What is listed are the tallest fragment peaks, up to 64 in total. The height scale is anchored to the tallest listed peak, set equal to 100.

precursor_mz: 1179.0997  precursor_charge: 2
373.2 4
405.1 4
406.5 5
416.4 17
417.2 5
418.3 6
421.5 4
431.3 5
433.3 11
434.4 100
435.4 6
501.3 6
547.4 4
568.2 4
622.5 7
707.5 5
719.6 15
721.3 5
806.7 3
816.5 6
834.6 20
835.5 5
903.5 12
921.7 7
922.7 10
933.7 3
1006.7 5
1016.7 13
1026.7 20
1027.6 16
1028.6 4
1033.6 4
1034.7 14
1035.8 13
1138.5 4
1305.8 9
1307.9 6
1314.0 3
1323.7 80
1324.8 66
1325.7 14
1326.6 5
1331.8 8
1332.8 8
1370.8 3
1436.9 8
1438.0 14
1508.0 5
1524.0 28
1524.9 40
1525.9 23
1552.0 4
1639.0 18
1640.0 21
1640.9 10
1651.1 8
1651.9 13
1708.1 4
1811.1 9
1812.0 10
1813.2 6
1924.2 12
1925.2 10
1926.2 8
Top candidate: [iTRAQ8plex]-ELGDDSLPAEGYVGFSLGAR
Confidence: very high
PTMs: an iTRAQ 8-plex tag on the N-terminus
Elemental formula: C97[13C]7H161N26[15N]O35
Error: -0.2 ppm
Precursor neutral mass: 2356.185 Da
Stretches of unproven order: G3-D4, P8-E10, G11-Y12, F15-S16, L17-R20
Matched peaks: {"y4": 416.4, "y7": 707.5, "y10": 1026.7, "y13": 1323.7, "y14": 1436.9, "y15": 1524.0, "y16": 1639.0, "y18": 1811.1, "y19": 1924.2, "b1": 434.4, "b2": 547.4, "b4": 719.6, "b5": 834.6, "b6": 921.7, "b7": 1034.7, "b10": 1331.8, "b12": 1552.0, "b13": 1651.1, "b14": 1708.1, "y13-H2O": 1305.8, "b5-H2O": 816.5, "b6-H2O": 903.5, "b7-H2O": 1016.7, "b11-H2O": 1370.8, "a1": 406.5, "a7": 1006.7, "y4 iso1": 417.2, "b1 iso1": 435.4, "b5 iso1": 835.5, "y10 iso1": 1027.6, "y13 iso1": 1324.8, "b10 iso1": 1332.8, "y16 iso1": 1640.0, "y18 iso1": 1812.0, "y19 iso1": 1925.2}

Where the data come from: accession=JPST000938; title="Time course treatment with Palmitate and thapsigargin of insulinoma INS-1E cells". The sample originates from Rattus rattus. The sample: material: INS-1E insulinoma cells; strain: INS-1E. The proteins underwent trypsin digestion. Spectra were acquired by CID fragmentation; the instrument was LTQ Orbitrap Velos. Expect fragment mass errors of up to 0.5 m/z.